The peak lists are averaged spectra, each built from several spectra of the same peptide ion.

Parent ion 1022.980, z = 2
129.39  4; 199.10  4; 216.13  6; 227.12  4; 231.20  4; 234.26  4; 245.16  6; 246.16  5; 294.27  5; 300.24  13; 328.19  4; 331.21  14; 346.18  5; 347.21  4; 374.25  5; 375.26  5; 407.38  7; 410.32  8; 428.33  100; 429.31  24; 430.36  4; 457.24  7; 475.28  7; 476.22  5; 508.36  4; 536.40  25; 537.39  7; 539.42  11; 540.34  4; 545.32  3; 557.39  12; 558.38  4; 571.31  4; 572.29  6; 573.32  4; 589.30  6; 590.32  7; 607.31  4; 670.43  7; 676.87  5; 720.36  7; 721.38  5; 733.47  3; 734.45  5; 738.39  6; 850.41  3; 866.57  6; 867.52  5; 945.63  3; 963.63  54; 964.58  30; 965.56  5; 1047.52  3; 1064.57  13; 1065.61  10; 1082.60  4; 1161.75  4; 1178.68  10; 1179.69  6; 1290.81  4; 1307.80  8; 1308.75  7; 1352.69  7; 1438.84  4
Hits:
1. EDFTNMENTPPVIEPPSK (99%)
Chemical formula: C89H137N21O32S
Calculated mass: 2043.9459 Da
Stretches of unproven order: E1-D2, F3-N5, P11-V12, S17-K18
Interpreted peaks: 216.13: y2-H2O | 227.12: b2-H2O | 234.26: y2 | 245.16: b2 | 331.21: y3 | 374.25: b3-H2O | 410.32: y4-H2O | 428.33: y4 | 429.31: y4 M+1 | 475.28: b4-H2O | 539.42: y5-H2O | 557.39: y5 | 558.38: y5 M+1 | 589.30: b5-H2O | 590.32: b5-NH3 | 607.31: b5 | 670.43: y6 | 720.36: b6-H2O | 738.39: b6 | 850.41: b7-NH3 | 866.57: y8 | 945.63: y9-H2O | 963.63: y9 | 964.58: y9 M+1 | 1064.57: y10 | 1065.61: y10 M+1 | 1082.60: b9 | 1161.75: y11-NH3 | 1178.68: y11 | 1179.69: y11 M+1 | 1290.81: y12-NH3 | 1307.80: y12 | 1308.75: y12 M+1 | 1438.84: y13

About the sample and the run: Biological source: Zea mays. The method of fragmentation was HCD. Fragments were measured at unit resolution, so match them within 0.5 m/z.